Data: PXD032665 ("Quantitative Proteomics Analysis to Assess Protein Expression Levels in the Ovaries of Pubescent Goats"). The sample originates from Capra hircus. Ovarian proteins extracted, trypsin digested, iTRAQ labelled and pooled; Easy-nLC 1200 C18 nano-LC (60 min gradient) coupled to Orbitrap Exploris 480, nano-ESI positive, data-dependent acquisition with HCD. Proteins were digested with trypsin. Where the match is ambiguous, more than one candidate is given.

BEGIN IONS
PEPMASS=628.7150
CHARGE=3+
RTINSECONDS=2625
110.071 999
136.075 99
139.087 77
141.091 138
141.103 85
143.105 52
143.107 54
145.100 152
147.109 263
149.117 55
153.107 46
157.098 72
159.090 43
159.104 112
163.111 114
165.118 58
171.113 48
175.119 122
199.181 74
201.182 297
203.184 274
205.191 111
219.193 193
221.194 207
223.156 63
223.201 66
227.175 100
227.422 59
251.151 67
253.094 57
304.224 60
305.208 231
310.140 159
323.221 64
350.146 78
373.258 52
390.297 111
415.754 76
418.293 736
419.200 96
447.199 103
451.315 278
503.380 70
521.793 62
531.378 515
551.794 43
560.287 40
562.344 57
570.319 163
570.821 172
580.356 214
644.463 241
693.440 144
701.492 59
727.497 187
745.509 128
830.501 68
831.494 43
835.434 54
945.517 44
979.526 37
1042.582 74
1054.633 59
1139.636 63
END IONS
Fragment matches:
imm. H	110.07
int(LL-28)	199.18
int(HL-28)	223.16
int(LL)	227.18
int(HL)	251.15
int(DH)	253.09
int(PPD)	310.14
int(PDH)	350.15
a1	390.30
y4(2+)	415.75
b1	418.29
int(PPDH)	447.20
y1	451.32
a2	503.38
y6(2+)	521.79
b2	531.38
y2-18	562.34
y7(2+)	570.32
y7(2+)+i	570.82
y2	580.36
b3	644.46
y3	693.44
b4-18	727.50
b4	745.51
y4	830.50
y5	945.52
y6	1042.58
b7	1054.63
y7	1139.64
Possible sequences:
* (itraq8)-ILLTPPDHLEK(itraq8), confident
Modified residues: an iTRAQ 8-plex tag on the N-terminus and an iTRAQ 8-plex tag on K11
Elemental formula: C73[13C]14H146N20[15N]2O23
Calculated monoisotopic mass: 1883.1342 Da
Mass error: -5.8 ppm
Share of listed intensity explained: 59%
Bonds covered: 10 of 10
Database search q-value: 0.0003